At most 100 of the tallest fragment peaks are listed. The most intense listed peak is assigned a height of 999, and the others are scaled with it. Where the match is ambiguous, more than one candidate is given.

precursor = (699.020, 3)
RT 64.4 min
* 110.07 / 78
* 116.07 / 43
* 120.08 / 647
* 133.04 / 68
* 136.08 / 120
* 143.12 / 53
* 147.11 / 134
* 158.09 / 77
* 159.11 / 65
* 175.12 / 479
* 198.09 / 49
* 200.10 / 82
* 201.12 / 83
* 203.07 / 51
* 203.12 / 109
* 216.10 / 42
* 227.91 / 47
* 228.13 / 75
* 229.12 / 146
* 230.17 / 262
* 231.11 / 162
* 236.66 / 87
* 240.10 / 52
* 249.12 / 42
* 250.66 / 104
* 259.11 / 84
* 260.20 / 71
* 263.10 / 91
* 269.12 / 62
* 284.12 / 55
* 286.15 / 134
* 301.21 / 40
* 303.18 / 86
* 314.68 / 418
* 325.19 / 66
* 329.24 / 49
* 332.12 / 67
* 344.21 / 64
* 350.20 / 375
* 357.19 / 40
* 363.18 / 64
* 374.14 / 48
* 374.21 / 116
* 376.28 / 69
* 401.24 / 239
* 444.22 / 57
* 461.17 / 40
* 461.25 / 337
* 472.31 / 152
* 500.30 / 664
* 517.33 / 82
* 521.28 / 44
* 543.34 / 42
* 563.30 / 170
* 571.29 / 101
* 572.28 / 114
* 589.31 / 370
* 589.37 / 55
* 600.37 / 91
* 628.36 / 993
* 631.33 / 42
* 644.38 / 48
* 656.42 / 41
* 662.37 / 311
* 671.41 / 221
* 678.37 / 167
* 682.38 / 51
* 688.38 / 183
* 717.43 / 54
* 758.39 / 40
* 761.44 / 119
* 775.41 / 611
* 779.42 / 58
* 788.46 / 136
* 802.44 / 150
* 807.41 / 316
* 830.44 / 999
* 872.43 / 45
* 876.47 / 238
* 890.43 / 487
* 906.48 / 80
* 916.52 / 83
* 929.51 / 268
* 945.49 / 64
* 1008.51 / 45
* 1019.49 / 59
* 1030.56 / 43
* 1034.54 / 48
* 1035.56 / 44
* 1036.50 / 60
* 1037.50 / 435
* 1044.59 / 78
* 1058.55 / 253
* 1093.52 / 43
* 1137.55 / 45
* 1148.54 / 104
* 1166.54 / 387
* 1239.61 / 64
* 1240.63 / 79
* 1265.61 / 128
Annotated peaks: {"y1 +R": 175.12, "y2 +Q": 303.18, "y3 +A": 374.21, "y4 +S": 461.25, "y5 +Q": 589.31, "y6 +V": 688.38, "y7 +S": 775.41, "y8 +D": 890.43, "y9 +F": 1037.50, "y10 +E": 1166.54, "y11 +V": 1265.61, "b1 +[TMT6plex]-N": 344.21, "b2 +G": 401.24, "b3 +V": 500.30, "b4 +Q": 628.36, "b6 +AM": 830.44, "b7 +V": 929.51, "b8 +E": 1058.55, "y1-NH3": 158.09, "y2-NH3": 286.15, "y3-NH3": 357.19, "y4-NH3": 444.22, "y5-H2O": 571.29, "y5-NH3": 572.28, "y7-NH3": 758.39, "y8-H2O": 872.43, "y9-H2O": 1019.49, "y10-H2O": 1148.54, "a3": 472.31, "a4": 600.37, "a6": 802.44, "a8": 1030.56, "int(QS-H2O)": 198.09, "int(QA)": 200.10, "int(VE-CO)": 201.12, "int(DS)": 203.07, "int(QS)": 216.10, "int(VQ)": 228.13, "int(VE)": 229.12, "int(FD)": 263.10, "imm(F)": 120.08, "whole tag": 230.17}
Top candidate: [TMT6plex]-NGVQAMVEFDSVQSAQR - 0.99
Modified residues: a TMT 6/10/11-plex tag on the N-terminus | Theoretical neutral mass: 2094.0367 Da | Intensity explained: 64% | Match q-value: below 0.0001 | Protein: Heterogeneous nuclear ribonucleoprotein L (HNRNPL, P14866) | Protein's organism: Homo sapiens | Neutral mass: 2094.038 Da | Order taken from the database: A5-M6

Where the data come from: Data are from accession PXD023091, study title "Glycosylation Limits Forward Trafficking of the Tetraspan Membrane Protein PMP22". Organism(s): Homo sapiens. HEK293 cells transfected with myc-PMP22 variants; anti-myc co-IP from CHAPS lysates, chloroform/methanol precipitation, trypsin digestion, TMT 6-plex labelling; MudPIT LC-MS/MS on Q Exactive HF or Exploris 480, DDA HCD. Sample conditions: strain: HEK293; material: cell lysate; treatment: anti-myc co-immunoprecipitation (PMP22 bait); extract: anti-myc immunoprecipitate; method: TMT 6-plex, MudPIT LC-MS/MS. Digested with trypsin. Fragmentation | HCD.